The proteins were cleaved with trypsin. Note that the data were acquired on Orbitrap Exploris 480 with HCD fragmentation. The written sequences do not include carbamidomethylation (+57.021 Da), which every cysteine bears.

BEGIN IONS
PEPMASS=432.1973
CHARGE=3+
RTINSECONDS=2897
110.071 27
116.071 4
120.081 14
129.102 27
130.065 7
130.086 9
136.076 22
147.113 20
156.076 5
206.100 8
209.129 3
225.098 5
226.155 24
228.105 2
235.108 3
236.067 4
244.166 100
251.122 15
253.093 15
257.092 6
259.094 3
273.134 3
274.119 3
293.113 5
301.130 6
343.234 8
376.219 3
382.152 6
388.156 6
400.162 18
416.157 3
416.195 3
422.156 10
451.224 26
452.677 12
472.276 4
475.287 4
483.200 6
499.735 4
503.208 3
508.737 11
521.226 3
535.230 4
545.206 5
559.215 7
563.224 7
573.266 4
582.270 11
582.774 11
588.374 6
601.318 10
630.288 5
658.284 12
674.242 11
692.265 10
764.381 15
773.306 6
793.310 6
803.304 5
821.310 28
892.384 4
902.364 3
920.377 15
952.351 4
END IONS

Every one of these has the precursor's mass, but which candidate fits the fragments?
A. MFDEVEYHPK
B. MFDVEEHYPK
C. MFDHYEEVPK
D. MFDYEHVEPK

Candidate C. Looking at matched b and y ions, we get 5 for A, 5 for B, 10 for C and 6 for D.

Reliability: 99%
Matched peaks:
y1 147.113
y2 244.166
y3 343.234
y4 472.276
y5 601.318
y6 764.381
y7²⁺ 451.224
y8²⁺ 508.737
y9²⁺ 582.270
b7 952.351
y1-H2O 129.102
y1-NH3 130.086
y2-H2O 226.155
y8-H2O²⁺ 499.735
y9-H2O²⁺ 573.266
a2 251.122
int DH-CO 225.098
int DH 253.093
int EE 259.094
int HY-CO 273.134
int YE 293.113
int HY 301.130
int FDH 400.162
int DHY 416.157
int YEE 422.156
int YEEV 521.226
int HYEE 559.215
int FDHY 563.224
imm H 110.071
imm F 120.081
imm Y 136.076
y9²⁺+i 582.774